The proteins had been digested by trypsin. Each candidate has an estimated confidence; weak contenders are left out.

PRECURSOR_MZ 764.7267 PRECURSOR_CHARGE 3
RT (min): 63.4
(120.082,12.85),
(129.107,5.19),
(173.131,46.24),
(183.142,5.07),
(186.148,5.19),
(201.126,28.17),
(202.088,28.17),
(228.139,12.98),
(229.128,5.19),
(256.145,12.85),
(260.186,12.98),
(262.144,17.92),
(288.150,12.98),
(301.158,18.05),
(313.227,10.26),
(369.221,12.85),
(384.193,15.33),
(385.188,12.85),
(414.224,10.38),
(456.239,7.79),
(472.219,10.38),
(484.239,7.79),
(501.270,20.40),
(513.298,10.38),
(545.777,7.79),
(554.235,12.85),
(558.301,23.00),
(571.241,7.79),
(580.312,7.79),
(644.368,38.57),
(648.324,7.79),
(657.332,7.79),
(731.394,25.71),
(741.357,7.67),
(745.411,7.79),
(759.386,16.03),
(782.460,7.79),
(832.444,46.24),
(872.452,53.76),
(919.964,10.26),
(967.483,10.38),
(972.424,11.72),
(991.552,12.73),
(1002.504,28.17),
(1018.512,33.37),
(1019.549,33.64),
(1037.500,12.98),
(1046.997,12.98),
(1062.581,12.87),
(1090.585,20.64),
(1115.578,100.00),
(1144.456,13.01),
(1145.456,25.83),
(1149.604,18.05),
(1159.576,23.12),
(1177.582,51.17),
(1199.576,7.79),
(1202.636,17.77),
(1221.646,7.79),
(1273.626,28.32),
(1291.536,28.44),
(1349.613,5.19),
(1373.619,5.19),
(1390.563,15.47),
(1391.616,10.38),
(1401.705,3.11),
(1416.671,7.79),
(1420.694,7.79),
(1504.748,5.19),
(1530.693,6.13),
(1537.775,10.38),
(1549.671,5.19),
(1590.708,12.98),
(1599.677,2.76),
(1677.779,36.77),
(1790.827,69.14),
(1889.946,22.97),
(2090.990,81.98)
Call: MSSRPISLFASPWTSPTWLK
ID confidence: very likely
Other candidates: none close
Modified residues: none
Elemental formula: C107H162N26O28S
Share of listed intensity explained: 44%
Backbone bonds with an ion: 10 of 19
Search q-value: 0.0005
Stretches of unproven order: M1-S7, P16-W18, L19-K20
Annotated peaks:
imm F: 120.082
y(2): 260.186
int(SPWT): 472.219
b(9)-H2O 2+: 501.270
b(10) 2+: 545.777
y(9) 2+: 558.301
b(11)-H2O 2+: 580.312
y(5): 644.368
y(6): 731.394
b(7)-H2O: 741.357
b(7): 759.386
y(7): 832.444
b(8): 872.452
b(9)-NH3: 1002.504
y(8): 1018.512
b(9): 1019.549
b(10): 1090.585
y(9): 1115.578
a(11): 1149.604
b(11)-H2O: 1159.576
b(11): 1177.582
y(10): 1202.636
y(11): 1273.626
y(12): 1420.694